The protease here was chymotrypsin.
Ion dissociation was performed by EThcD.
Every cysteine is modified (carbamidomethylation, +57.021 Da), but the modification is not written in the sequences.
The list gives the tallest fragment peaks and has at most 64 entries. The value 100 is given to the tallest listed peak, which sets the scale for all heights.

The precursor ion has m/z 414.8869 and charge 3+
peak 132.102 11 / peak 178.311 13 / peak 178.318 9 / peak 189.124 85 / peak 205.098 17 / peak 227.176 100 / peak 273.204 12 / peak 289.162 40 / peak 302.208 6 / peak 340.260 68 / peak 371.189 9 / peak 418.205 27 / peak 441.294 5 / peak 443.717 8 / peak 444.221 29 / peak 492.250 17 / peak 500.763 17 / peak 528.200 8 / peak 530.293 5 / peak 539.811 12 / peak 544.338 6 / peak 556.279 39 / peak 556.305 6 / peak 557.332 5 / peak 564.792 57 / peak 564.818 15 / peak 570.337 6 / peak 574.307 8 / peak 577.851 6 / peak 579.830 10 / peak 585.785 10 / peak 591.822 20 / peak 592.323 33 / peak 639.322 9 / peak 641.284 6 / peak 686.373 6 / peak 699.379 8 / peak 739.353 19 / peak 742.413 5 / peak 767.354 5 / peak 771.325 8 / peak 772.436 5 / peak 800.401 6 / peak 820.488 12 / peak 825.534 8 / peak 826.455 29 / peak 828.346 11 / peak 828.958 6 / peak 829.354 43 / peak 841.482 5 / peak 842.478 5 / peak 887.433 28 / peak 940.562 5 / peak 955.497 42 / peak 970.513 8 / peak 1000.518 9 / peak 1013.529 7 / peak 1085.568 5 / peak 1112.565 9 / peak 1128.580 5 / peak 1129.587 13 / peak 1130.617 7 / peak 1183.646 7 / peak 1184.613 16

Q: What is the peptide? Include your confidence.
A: DREREPSLQL
Estimated probability: 0.99

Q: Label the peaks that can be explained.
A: c(9)^2 at 564.792 | z(8) at 955.497 | c(2) at 289.162 | b(9)^2 at 556.279 | c(7)^2 at 444.221 | z(7) at 826.455 | c(7) at 887.433 | c(3) at 418.205 | c(8)^2 at 500.763 | b(8)^2 at 492.250 | y(1) at 132.102 | c(8) at 1000.518 | c(4) at 574.307 | c(6) at 800.401 | y(6) at 686.373 | z(9)^2 at 556.305 | c(9) at 1128.580 | y(7) at 842.478 | y(5) at 557.332

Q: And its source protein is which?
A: Protocadherin gamma-C3 (PCDHGC3, Q9UN70), residues 203 to 212.

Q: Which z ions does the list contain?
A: z7, z8 and z9.